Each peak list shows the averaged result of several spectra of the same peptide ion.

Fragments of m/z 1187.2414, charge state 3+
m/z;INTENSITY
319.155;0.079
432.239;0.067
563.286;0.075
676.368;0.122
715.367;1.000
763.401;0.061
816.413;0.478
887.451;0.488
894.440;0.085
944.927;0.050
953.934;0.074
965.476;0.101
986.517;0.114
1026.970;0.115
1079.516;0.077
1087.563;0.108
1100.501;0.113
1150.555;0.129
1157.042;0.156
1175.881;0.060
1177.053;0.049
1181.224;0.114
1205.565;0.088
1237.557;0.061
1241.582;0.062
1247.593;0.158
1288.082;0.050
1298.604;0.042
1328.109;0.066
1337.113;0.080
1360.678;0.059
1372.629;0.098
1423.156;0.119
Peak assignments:
y3 +DGK 319.16
y4 +L 432.24
y6 +PW 715.37
y7 +T 816.41
y8 +A 887.45
y9 +V 986.52
y10 +T 1087.56
y11 +C[+57.0215] 1247.59
y12 +I 1360.68
y21^2+ 1177.05
y22^2+ +G 1205.57
b6 563.29
b7 +L 676.37
b8 +S 763.40
b9 +M 894.44
b10 +A 965.48
b11 +N 1079.52
b12 +A 1150.56
b21^2+ 1026.97
b22^2+ +F 1100.50
b23^2+ +I 1157.04
b26^2+ +C[+57.0215]TV 1337.11
b27^2+ +A 1372.63
b28^2+ +T 1423.16
b20-17^2+ 944.93
b26-18^2+ 1328.11
p-18^3+ 1181.22
Interpretation: HTAPGVLSMANAGPNTNGSQFFIC[+57.0215]TVATPWLDGK
Chance of being right: 99%
Modified residues: carbamidomethylation on C24 | Calculated mass: 3558.7024 Da | Intensity explained: 92% | Stretches of unproven order: H1-V6, P14-F21, P29-W30, D32-K34

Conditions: Sample species: Zea mays. Fragmentation type: CID.